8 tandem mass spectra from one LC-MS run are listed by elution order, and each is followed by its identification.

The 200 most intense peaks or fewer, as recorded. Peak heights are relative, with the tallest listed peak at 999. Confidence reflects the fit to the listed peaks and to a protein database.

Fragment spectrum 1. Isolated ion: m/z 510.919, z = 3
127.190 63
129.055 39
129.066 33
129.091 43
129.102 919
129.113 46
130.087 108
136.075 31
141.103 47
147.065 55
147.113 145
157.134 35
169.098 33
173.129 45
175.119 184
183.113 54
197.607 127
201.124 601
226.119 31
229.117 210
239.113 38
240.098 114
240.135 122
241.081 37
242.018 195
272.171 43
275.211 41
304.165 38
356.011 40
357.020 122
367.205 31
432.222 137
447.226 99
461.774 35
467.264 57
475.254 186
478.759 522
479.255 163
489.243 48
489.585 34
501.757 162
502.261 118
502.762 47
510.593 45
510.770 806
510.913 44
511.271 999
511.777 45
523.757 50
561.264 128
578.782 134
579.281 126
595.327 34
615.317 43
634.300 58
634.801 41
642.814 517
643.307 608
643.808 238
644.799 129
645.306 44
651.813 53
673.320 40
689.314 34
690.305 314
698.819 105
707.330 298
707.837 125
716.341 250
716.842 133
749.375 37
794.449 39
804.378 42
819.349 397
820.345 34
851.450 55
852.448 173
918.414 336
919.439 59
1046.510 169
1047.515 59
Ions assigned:
m/z 175.119: y1 +R
m/z 304.165: y2 +E
m/z 432.222: y3 +Q
m/z 561.264: y4 +E
m/z 690.305: y5 +E
m/z 819.349: y6 +E
m/z 918.414: y7 +V
m/z 1046.510: y8 +K
m/z 523.757: y8++
m/z 651.813: y10++ +QQ
m/z 716.341: y11++ +E
m/z 229.117: b2 +VE
m/z 578.782: y9-H2O++
m/z 642.814: y10-H2O++
m/z 643.307: y10-NH3++
m/z 707.330: y11-H2O++
m/z 595.327: b5-H2O
m/z 201.124: a2
m/z 129.113: immonium R
m/z 579.281: y9-H2O++ 13C
m/z 643.808: y10-NH3++ 13C
m/z 707.837: y11-H2O++ 13C
m/z 716.842: y11++ 13C
m/z 820.345: y6 13C
m/z 1047.515: y8 13C
Best candidate: VEQQKVEEEQER - 99%
Mods: none
Elemental formula: C62H103N19O26

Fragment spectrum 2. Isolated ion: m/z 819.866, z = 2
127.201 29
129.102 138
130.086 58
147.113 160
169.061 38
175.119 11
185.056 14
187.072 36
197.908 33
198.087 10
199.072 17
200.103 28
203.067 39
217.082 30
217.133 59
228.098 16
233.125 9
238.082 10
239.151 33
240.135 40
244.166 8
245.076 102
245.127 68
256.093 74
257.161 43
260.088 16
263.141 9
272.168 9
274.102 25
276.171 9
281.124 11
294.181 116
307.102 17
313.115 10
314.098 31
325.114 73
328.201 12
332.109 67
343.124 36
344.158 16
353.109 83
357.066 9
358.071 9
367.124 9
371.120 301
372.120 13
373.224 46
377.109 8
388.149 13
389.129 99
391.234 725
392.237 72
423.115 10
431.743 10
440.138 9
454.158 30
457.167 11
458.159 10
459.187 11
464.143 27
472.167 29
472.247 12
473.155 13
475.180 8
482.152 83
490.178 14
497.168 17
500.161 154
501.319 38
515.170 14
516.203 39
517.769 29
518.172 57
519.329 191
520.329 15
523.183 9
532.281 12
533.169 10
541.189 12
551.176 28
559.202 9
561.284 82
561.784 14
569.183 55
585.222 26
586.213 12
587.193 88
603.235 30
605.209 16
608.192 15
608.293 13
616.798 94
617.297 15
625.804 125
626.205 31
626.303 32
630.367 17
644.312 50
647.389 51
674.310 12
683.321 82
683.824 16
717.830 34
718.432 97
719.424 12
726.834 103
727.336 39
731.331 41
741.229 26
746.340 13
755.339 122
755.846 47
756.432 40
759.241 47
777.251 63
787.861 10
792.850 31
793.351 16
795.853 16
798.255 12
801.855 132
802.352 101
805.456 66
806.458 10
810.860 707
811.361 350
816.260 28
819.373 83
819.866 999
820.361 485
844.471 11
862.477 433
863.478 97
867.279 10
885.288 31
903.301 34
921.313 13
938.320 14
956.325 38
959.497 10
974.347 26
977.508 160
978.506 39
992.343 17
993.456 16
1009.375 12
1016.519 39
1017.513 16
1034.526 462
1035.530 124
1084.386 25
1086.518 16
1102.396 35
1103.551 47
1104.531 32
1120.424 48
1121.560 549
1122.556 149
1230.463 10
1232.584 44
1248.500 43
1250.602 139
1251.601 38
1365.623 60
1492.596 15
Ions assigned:
m/z 147.113: y1 +K
m/z 294.181: y2 +F
m/z 391.234: y3 +P
m/z 519.329: y4 +K
m/z 647.389: y5 +Q
m/z 718.432: y6 +A
m/z 805.456: y7 +S
m/z 862.477: y8 +G
m/z 431.743: y8++
m/z 977.508: y9 +D
m/z 1034.526: y10 +G
m/z 517.769: y10++
m/z 1121.560: y11 +S
m/z 561.284: y11++
m/z 1250.602: y12 +E
m/z 625.804: y12++
m/z 1365.623: y13 +D
m/z 683.321: y13++
m/z 726.834: y14++ +S
m/z 755.339: y15++ +G
m/z 187.072: b2 +EG
m/z 274.102: b3 +S
m/z 389.129: b4 +D
m/z 518.172: b5 +E
m/z 605.209: b6 +S
m/z 777.251: b8 +GD
m/z 921.313: b10 +GS
m/z 992.343: b11 +A
m/z 1248.500: b13 +QK
m/z 129.102: y1-H2O
m/z 130.086: y1-NH3
m/z 276.171: y2-H2O
m/z 373.224: y3-H2O
m/z 501.319: y4-H2O
m/z 630.367: y5-NH3
m/z 844.471: y8-H2O
m/z 959.497: y9-H2O
m/z 1016.519: y10-H2O
m/z 1103.551: y11-H2O
m/z 1104.531: y11-NH3
m/z 1232.584: y12-H2O
m/z 616.798: y12-H2O++
m/z 674.310: y13-H2O++
m/z 717.830: y14-H2O++
m/z 746.340: y15-H2O++
m/z 169.061: b2-H2O
m/z 256.093: b3-H2O
m/z 371.120: b4-H2O
m/z 500.161: b5-H2O
m/z 587.193: b6-H2O
m/z 759.241: b8-H2O
m/z 816.260: b9-H2O
m/z 903.301: b10-H2O
m/z 1102.396: b12-H2O
m/z 490.178: a5
m/z 810.860: precursor-H2O++
m/z 819.866: precursor++
m/z 185.056: internal SD-H2O
m/z 199.072: internal ES-H2O
m/z 200.103: internal AQ
m/z 203.067: internal SD
m/z 217.082: internal ES
m/z 217.133: internal PF-CO
m/z 245.076: internal DE
m/z 245.127: internal PF
m/z 257.161: internal QK
m/z 260.088: internal GSD
m/z 314.098: internal SDE-H2O
m/z 328.201: internal AQK
m/z 332.109: internal SDE
m/z 344.158: internal GSAQ
m/z 372.120: b4-H2O 13C
m/z 392.237: y3 13C
m/z 520.329: y4 13C
m/z 561.784: y11++ 13C
m/z 617.297: y12-H2O++ 13C
m/z 626.303: y12++ 13C
m/z 683.824: y13++ 13C
m/z 727.336: y14++ 13C
m/z 755.846: y15++ 13C
m/z 806.458: y7 13C
m/z 811.361: precursor-H2O++ 13C
m/z 820.361: precursor++ 13C
m/z 863.478: y8 13C
m/z 978.506: y9 13C
m/z 1035.530: y10 13C
m/z 1122.556: y11 13C
m/z 1251.601: y12 13C
Best candidate: EGSDESGDGSAQKPFK - 99%
Mods: none
Elemental formula: C67H103N19O29

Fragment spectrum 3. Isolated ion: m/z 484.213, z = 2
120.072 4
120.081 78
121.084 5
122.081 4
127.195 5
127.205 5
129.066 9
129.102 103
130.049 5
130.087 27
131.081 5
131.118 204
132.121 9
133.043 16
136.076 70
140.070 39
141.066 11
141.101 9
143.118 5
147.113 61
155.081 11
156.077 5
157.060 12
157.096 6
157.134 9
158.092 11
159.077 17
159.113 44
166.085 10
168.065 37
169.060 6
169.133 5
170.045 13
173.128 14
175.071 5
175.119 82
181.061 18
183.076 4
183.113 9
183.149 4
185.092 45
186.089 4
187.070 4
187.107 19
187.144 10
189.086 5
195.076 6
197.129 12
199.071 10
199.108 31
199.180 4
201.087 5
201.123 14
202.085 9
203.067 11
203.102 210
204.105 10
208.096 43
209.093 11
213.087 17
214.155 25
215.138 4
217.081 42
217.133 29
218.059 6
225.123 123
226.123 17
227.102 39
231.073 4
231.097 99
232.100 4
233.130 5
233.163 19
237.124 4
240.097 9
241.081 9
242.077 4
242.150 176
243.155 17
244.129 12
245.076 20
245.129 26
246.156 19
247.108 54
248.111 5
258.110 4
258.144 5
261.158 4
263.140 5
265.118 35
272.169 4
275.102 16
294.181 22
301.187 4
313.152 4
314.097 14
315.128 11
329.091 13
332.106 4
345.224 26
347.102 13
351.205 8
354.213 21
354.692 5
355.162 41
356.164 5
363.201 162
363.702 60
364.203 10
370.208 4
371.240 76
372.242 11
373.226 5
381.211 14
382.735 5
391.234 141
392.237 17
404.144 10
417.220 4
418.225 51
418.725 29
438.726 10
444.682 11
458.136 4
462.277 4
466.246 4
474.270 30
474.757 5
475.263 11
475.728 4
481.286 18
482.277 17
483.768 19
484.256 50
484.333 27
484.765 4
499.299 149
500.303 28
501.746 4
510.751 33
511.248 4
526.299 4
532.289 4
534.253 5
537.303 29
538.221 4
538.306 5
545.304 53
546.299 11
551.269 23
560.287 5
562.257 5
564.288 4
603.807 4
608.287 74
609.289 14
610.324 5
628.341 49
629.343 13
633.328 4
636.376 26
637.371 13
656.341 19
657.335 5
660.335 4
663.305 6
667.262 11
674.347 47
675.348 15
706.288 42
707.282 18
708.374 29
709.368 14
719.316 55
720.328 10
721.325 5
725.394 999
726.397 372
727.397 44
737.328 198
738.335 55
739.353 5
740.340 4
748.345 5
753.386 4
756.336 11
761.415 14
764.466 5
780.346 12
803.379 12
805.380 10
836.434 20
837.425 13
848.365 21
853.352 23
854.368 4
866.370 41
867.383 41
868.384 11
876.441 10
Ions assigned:
m/z 147.113: y1 +K
m/z 294.181: y2 +F
m/z 391.234: y3 +P
m/z 551.269: y4 +C[+57.0215]
m/z 608.287: y5 +G
m/z 737.328: y6 +E
m/z 866.370: y7 +E
m/z 231.097: b2 +TE
m/z 129.102: y1-H2O
m/z 130.087: y1-NH3
m/z 373.226: y3-H2O
m/z 719.316: y6-H2O
m/z 848.365: y7-H2O
m/z 213.087: b2-H2O
m/z 203.102: a2
m/z 329.091: internal EGC[+57.0215]-H2O
m/z 347.102: internal EGC[+57.0215]
m/z 120.081: immonium F
m/z 133.043: immonium C(cam)
m/z 121.084: immonium F 13C
m/z 204.105: a2 13C
m/z 232.100: b2 13C
m/z 392.237: y3 13C
m/z 609.289: y5 13C
m/z 738.335: y6 13C
Best candidate: TEEGC[+57.0215]PFK - 99%
Mods: carbamidomethylation on C5
Elemental formula: C41H62N10O15S

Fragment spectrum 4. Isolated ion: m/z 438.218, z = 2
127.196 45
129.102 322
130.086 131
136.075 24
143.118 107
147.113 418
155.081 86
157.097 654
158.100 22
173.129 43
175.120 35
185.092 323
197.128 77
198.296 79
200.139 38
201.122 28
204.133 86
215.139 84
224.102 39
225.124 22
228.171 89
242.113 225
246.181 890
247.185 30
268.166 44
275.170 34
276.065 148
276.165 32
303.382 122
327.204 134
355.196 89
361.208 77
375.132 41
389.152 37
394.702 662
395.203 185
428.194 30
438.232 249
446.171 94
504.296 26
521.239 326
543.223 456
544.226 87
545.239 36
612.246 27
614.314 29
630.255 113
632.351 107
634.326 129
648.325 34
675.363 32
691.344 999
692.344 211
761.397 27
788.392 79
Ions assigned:
m/z 147.113: y1 +K
m/z 246.181: y2 +V
m/z 361.208: y3 +D
m/z 521.239: y4 +C[+57.0215]
m/z 634.326: y5 +I
m/z 691.344: y6 +G
m/z 788.392: y7 +P
m/z 394.702: y7++
m/z 185.092: b2 +SP
m/z 242.113: b3 +G
m/z 355.196: b4 +I
m/z 630.255: b6 +C[+57.0215]D
m/z 129.102: y1-H2O
m/z 130.086: y1-NH3
m/z 228.171: y2-H2O
m/z 224.102: b3-H2O
m/z 612.246: b6-H2O
m/z 157.097: a2
m/z 327.204: a4
m/z 155.081: internal PG
m/z 268.166: internal PGI
m/z 276.065: internal C[+57.0215]D
m/z 375.132: internal C[+57.0215]DV
m/z 389.152: internal IC[+57.0215]D
m/z 428.194: internal PGIC[+57.0215]
m/z 446.171: internal GIC[+57.0215]D
m/z 543.223: internal PGIC[+57.0215]D
m/z 158.100: a2 13C
m/z 247.185: y2 13C
m/z 395.203: y7++ 13C
m/z 544.226: internal PGIC[+57.0215]D 13C
m/z 692.344: y6 13C
Best candidate: SPGIC[+57.0215]DVK - 99%
Mods: carbamidomethylation on C5
Elemental formula: C36H62N10O13S

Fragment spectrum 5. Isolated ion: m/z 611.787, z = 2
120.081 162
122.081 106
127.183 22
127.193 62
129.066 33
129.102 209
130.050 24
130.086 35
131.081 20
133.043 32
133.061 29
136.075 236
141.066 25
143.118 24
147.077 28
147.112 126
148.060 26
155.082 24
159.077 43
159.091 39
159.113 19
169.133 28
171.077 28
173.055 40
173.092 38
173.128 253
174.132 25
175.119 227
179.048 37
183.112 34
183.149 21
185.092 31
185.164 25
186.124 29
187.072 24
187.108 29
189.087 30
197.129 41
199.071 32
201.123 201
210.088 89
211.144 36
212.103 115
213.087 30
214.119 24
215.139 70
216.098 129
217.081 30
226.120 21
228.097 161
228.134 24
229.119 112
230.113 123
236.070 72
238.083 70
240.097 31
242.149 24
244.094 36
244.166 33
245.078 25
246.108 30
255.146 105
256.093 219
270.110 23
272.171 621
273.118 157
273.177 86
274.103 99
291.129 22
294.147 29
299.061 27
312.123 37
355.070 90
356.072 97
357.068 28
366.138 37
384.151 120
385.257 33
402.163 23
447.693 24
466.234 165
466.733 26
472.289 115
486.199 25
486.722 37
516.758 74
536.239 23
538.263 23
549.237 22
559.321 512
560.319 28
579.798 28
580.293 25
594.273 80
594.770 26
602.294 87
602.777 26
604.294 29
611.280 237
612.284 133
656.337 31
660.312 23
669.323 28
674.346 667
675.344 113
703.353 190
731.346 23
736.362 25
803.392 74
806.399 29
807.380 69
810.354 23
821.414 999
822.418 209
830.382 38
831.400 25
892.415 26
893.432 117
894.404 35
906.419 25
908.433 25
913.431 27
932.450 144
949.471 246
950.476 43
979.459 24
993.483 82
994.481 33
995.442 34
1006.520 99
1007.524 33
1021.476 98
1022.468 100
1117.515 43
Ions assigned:
m/z 175.119: y1 +R
m/z 272.171: y2 +P
m/z 385.257: y3 +I
m/z 472.289: y4 +S
m/z 559.321: y5 +S
m/z 674.346: y6 +D
m/z 821.414: y7 +F
m/z 949.471: y8 +Q
m/z 173.055: b2 +DG
m/z 274.103: b3 +T
m/z 402.163: b4 +Q
m/z 255.146: y2-NH3
m/z 656.337: y6-H2O
m/z 932.450: y8-NH3
m/z 466.234: y8-H2O++
m/z 516.758: y9-H2O++
m/z 256.093: b3-H2O
m/z 384.151: b4-H2O
m/z 246.108: a3
m/z 602.777: precursor-H2O++
m/z 131.081: internal GT-CO
m/z 141.066: internal GT-H2O
m/z 159.077: internal GT
m/z 173.128: internal SI-CO
m/z 183.112: internal SI-H2O
m/z 183.149: internal IP-CO
m/z 201.123: internal SI
m/z 211.144: internal IP
m/z 212.103: internal TQ-H2O
m/z 230.113: internal TQ
m/z 120.081: immonium F
m/z 174.132: internal SI-CO 13C
m/z 273.177: y2 13C
m/z 466.733: y8-H2O++ 13C
m/z 560.319: y5 13C
m/z 675.344: y6 13C
m/z 822.418: y7 13C
m/z 950.476: y8 13C
Best candidate: DGTQFDSSIPR - 99%
Mods: none
Elemental formula: C51H79N15O20

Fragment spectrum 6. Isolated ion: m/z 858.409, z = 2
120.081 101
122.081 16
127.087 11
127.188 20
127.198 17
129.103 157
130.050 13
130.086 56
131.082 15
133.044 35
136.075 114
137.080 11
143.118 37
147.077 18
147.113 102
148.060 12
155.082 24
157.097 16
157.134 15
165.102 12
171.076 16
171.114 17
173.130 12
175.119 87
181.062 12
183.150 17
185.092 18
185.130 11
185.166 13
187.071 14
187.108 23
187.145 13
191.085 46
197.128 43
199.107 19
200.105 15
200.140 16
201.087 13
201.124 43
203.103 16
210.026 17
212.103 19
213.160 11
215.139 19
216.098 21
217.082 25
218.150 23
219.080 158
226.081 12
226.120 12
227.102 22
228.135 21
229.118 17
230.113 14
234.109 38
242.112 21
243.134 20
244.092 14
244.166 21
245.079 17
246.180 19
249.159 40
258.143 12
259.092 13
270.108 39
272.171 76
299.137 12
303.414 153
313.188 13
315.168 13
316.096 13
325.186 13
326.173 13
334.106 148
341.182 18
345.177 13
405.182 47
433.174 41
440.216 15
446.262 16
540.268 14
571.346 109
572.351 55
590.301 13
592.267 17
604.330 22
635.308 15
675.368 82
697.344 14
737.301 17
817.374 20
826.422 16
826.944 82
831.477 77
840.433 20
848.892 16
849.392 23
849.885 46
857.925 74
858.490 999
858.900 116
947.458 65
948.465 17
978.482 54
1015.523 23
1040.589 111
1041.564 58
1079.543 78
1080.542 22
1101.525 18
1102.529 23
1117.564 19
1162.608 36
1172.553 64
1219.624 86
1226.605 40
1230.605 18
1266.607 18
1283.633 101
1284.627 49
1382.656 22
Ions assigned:
m/z 147.113: y1 +K
m/z 218.150: y2 +A
m/z 446.262: y4 +DI
m/z 604.330: y6 +GT
m/z 675.368: y7 +A
m/z 978.482: y10 +M[+15.9949]GV
m/z 1079.543: y11 +T
m/z 540.268: y11++
m/z 1226.605: y12 +F
m/z 1283.633: y13 +G
m/z 219.080: b2 +M[+15.9949]A
m/z 334.106: b3 +D
m/z 433.174: b4 +V
m/z 129.103: y1-H2O
m/z 130.086: y1-NH3
m/z 200.140: y2-H2O
m/z 201.124: y2-NH3
m/z 1162.608: y12-CH4SO
m/z 1266.607: y13-NH3
m/z 155.082: b2-CH4SO
m/z 270.108: b3-CH4SO
m/z 316.096: b3-H2O
m/z 191.085: a2
m/z 405.182: a4
m/z 849.392: precursor-H2O++
m/z 849.885: precursor-NH3++
m/z 212.103: internal AGT-H2O
m/z 228.135: internal GVA
m/z 230.113: internal AGT
m/z 120.081: immonium F
m/z 1080.542: y11 13C
m/z 1284.627: y13 13C
Best candidate: M[+15.9949]ADVGFTM[+15.9949]GVAGTDIAK - 90%
Mods: oxidation on M1 and oxidation on M8
Elemental formula: C72H118N18O26S2

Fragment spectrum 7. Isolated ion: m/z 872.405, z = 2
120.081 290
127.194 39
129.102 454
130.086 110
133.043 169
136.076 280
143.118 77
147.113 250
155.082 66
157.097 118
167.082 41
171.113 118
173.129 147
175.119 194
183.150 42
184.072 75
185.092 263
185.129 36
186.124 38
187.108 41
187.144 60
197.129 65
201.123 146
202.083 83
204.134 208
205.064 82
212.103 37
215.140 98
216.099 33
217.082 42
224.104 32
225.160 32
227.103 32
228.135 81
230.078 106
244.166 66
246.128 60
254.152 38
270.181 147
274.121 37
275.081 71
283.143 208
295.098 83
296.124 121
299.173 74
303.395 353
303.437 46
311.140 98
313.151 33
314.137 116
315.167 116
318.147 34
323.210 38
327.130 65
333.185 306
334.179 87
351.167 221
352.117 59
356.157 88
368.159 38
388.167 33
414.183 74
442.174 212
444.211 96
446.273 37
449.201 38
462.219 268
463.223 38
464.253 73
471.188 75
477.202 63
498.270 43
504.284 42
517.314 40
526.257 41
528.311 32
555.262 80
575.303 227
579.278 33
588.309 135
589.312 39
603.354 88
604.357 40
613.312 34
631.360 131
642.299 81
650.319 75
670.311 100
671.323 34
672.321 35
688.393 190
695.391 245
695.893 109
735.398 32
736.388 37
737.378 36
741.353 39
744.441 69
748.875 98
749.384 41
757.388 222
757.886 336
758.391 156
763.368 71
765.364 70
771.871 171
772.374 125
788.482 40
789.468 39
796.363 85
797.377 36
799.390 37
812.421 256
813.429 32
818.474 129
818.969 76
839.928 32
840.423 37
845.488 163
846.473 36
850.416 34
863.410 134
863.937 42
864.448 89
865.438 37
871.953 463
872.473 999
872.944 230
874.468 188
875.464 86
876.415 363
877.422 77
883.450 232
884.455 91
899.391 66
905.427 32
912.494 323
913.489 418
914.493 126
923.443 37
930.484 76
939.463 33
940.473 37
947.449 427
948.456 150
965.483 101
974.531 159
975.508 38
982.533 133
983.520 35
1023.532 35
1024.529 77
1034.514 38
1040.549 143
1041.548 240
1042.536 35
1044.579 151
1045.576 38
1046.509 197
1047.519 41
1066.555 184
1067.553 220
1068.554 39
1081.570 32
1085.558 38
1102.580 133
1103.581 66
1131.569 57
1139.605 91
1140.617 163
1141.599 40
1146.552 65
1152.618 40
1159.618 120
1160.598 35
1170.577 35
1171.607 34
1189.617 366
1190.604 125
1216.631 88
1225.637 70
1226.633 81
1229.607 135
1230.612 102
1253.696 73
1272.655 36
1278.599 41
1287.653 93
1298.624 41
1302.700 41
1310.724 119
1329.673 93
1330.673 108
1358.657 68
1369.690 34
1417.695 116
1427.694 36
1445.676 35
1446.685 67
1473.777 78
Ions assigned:
m/z 147.113: y1 +K
m/z 351.167: y3 +GM[+15.9949]
m/z 579.278: y5 +LD
m/z 650.319: y6 +A
m/z 876.415: y8 +PE
m/z 947.449: y9 +A
m/z 1046.509: y10 +V
m/z 1159.618: y11 +L
m/z 1216.631: y12 +G
m/z 311.140: b2 +FY
m/z 368.159: b3 +G
m/z 797.377: b7
m/z 1278.599: b12
m/z 129.102: y1-H2O
m/z 130.086: y1-NH3
m/z 812.421: y8-CH4SO
m/z 883.450: y9-CH4SO
m/z 1141.599: y11-H2O
m/z 1358.657: y13-H2O
m/z 283.143: a2
m/z 863.410: precursor-H2O++
m/z 120.081: immonium F
m/z 133.043: immonium C(cam)
m/z 136.076: immonium Y
m/z 813.429: y8-CH4SO 13C
m/z 877.422: y8 13C
m/z 884.455: y9-CH4SO 13C
m/z 948.456: y9 13C
m/z 1047.519: y10 13C
Best candidate: FYGC[+57.0215]GLVAPEALDGM[+15.9949]K - 98%
Mods: carbamidomethylation on C4 and oxidation on M15
Elemental formula: C77H118N18O24S2

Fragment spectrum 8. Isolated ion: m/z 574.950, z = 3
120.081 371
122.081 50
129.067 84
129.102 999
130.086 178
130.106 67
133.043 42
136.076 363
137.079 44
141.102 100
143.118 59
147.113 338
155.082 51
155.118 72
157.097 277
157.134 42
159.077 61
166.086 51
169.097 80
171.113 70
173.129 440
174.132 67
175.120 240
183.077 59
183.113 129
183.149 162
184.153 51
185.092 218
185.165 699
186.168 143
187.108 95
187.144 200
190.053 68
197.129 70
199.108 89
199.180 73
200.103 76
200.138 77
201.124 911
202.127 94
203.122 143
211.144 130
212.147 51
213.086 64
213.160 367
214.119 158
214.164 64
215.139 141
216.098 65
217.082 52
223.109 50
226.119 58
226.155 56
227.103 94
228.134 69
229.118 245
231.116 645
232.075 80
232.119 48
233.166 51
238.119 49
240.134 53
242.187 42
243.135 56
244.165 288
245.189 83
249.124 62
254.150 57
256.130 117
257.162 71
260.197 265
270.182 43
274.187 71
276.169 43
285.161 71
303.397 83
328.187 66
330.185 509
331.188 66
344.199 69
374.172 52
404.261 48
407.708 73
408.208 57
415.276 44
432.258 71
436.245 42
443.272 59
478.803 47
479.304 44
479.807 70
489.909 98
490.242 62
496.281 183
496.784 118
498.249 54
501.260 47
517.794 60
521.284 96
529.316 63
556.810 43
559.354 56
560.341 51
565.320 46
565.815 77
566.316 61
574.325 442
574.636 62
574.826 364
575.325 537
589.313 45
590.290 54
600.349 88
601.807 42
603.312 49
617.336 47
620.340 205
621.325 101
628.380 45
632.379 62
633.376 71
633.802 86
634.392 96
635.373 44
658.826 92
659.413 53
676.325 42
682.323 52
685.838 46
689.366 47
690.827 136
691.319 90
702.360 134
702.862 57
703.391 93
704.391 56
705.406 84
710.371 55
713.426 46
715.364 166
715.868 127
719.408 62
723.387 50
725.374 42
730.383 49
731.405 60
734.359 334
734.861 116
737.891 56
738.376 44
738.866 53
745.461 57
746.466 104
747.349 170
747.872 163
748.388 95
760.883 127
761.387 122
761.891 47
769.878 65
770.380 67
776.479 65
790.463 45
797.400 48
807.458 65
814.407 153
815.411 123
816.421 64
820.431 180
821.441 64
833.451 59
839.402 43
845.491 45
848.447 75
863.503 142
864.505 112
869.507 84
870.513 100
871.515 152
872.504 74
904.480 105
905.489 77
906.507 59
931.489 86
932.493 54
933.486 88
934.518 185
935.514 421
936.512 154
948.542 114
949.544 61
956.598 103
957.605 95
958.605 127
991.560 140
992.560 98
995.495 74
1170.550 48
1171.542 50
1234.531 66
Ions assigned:
m/z 175.120: y1 +R
m/z 276.169: y2 +T
m/z 404.261: y3 +K
m/z 620.340: y5 +TD
m/z 719.408: y6 +V
m/z 848.447: y7 +E
m/z 995.495: y8 +M[+15.9949]
m/z 498.249: y8++
m/z 621.325: y10++ +FV
m/z 685.838: y11++ +E
m/z 734.359: y12++ +P
m/z 489.909: y12+++
m/z 769.878: y13++ +A
m/z 185.092: b2 +SP
m/z 256.130: b3 +A
m/z 603.312: y5-NH3
m/z 931.489: y8-CH4SO
m/z 589.313: y10-CH4SO++
m/z 702.360: y12-CH4SO++
m/z 760.883: y13-H2O++
m/z 238.119: b3-H2O
m/z 157.097: a2
m/z 228.134: a3
m/z 120.081: immonium F
m/z 490.242: y12+++ 13C
m/z 702.862: y12-CH4SO++ 13C
m/z 734.861: y12++ 13C
m/z 761.387: y13-H2O++ 13C
m/z 761.891: y13-H2O++ 13C2
m/z 770.380: y13++ 13C
m/z 932.493: y8-CH4SO 13C
Best candidate: SPAPEFVM[+15.9949]EVTDKTR - 90%
Mods: oxidation on M8
Elemental formula: C74H119N19O26S

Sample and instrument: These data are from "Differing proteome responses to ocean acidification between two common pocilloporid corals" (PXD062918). The analysed material came from Stylophora pistillata. The study asks how two pocilloporid corals, Stylophora pistillata and Pocillopora damicornis, adjust their proteomes to ocean acidification. Colonies were kept for about two months in seawater at control (~480 ppm), moderate (~940 ppm) or high (~2800 ppm) pCO2, and whole-body tissue was analysed by label-free quantitative proteomics with three or more replicates per species and treatment. Proteins were proteolysed with trypsin. The technique used to fragment the peptides was HCD.